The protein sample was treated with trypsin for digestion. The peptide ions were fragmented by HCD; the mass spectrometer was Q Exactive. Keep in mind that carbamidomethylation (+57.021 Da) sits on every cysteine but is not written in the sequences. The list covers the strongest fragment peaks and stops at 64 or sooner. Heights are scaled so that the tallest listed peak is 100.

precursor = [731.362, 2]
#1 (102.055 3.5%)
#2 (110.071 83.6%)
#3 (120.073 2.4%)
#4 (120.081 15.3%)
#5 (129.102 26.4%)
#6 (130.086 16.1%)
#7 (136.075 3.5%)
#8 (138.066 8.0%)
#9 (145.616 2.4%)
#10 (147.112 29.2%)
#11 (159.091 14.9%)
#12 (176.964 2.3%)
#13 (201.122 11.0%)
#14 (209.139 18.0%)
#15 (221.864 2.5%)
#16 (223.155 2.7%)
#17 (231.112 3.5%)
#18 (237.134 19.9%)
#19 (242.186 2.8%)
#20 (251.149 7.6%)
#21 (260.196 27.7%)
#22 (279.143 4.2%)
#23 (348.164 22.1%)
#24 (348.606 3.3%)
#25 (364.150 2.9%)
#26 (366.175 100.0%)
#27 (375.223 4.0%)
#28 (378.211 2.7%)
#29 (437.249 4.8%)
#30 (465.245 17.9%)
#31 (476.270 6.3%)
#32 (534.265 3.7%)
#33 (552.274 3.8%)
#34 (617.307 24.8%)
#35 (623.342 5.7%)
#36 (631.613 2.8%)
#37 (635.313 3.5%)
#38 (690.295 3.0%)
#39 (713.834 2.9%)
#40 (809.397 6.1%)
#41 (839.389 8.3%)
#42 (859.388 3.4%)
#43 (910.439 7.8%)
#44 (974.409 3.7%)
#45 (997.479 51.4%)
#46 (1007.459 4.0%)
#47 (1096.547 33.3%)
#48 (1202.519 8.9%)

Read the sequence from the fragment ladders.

With m/z 731.362 and charge 2+, the precursor has a neutral mass of 1460.709 Da.

We read the y series from the C-terminus, starting from water plus a proton (19.018):
y1 147.112: +128.094 = K
y2 260.196: +113.084 = L/I
y3 375.223: +115.027 = D
y4 476.270: +101.047 = T
y5 623.342: +147.072 = F
y7 809.397: +186.055 = a gap that may be A + D, or E + G (this step gives no order)
y8 910.439: +101.042 = T
y9 997.479: +87.040 = S
y10 1096.547: +99.068 = V
What is left from the last y ion to MH+: 365.17 = a stretch of undetermined residues

Start at 1.007 (a proton) and follow the b series from the N-terminus:
b ion 366.175: +365.168 = a stretch of undetermined residues
b ion 465.245: +99.070 = V
b ion 552.274: +87.029 = S
b ion 839.389: +287.115 = a gap that may be T + W (this step gives no order)
b ion 1202.519: +363.130 = a stretch of undetermined residues
What is left from the last b ion to MH+ less water: 241.19 = a gap that may be K + L/I (this step gives no order)

Reading, N- to C-terminus: <gap 365.168>VST<gap 186.055>FTDLK (unresolved stretches are given as masses). Each L may be isoleucine.

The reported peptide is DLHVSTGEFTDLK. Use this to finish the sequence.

- DLH: calculated 365.170, observed 365.168
- GE: calculated 186.064, observed 186.055
Total: 1460.715 Da calculated, 1460.709 Da from the precursor.

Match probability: 99%
Assigned peaks:
  102.055 imm. E
  110.071 imm. H
  120.081 imm. F
  129.102 y(1)-H2O
  130.086 y(1)-NH3
  147.112 y(1)
  201.122 a(2)
  209.139 int HV-CO
  223.155 int LH-CO
  237.134 int HV
  242.186 y(2)-H2O
  251.149 int LH
  260.196 y(2)
  348.164 b(3)-H2O
  364.150 int FTD
  366.175 b(3)
  375.223 y(3)
  437.249 a(4)
  465.245 b(4)
  476.270 y(4)
  534.265 b(5)-H2O
  552.274 b(5)
  617.307 y(11)++
  623.342 y(5)
  635.313 b(6)-H2O
  809.397 y(7)
  839.389 b(8)
  910.439 y(8)
  997.479 y(9)
  1096.547 y(10)
  1202.519 b(11)